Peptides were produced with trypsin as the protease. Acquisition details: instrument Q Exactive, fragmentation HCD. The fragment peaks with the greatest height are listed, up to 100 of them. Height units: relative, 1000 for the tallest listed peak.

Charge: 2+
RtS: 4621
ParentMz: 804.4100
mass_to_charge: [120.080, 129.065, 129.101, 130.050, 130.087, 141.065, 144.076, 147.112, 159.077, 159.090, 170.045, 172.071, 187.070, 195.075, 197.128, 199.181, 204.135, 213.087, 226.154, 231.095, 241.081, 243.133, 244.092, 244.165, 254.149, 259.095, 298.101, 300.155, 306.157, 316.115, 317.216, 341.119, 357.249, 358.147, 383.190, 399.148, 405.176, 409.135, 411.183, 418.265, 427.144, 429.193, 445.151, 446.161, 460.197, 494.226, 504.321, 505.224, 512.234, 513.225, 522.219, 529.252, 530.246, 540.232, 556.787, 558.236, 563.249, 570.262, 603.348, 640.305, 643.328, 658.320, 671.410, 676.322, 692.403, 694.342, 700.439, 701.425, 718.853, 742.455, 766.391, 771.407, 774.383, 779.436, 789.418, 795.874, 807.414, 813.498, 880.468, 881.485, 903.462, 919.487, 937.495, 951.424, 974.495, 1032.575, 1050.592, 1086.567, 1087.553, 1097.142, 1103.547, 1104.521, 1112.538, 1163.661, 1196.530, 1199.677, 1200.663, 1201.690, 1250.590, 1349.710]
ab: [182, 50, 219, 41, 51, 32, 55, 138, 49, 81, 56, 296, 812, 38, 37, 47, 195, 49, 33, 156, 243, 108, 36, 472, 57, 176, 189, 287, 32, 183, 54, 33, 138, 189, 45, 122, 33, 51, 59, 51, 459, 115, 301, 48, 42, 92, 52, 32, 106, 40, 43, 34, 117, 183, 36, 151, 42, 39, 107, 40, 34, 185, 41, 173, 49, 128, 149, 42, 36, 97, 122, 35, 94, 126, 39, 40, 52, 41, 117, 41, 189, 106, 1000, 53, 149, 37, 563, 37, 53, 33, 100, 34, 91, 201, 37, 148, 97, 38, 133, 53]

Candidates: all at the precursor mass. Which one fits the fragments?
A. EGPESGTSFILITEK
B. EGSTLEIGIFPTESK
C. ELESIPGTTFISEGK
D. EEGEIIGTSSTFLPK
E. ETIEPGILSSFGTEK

Option D.

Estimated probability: 99%
Fragment matches: 147.112 (y1), 244.165 (y2), 357.249 (y3), 504.321 (y4), 692.403 (y6), 779.436 (y7), 880.468 (y8), 937.495 (y9), 1050.592 (y10), 1163.661 (y11), 1349.710 (y13), 259.095 (b2), 316.115 (b3), 445.151 (b4), 558.236 (b5), 1104.521 (b11), 129.101 (y1-H2O), 130.087 (y1-NH3), 226.154 (y2-H2O), 919.487 (y9-H2O), 1032.575 (y10-H2O), 241.081 (b2-H2O), 298.101 (b3-H2O), 427.144 (b4-H2O), 540.232 (b5-H2O), 231.095 (a2), 530.246 (a5), 141.065 (GT-H2O internal), 159.077 (GT internal), 187.070 (EG internal), 243.133 (EI internal), 300.155 (GEI internal), 120.080 (immonium F)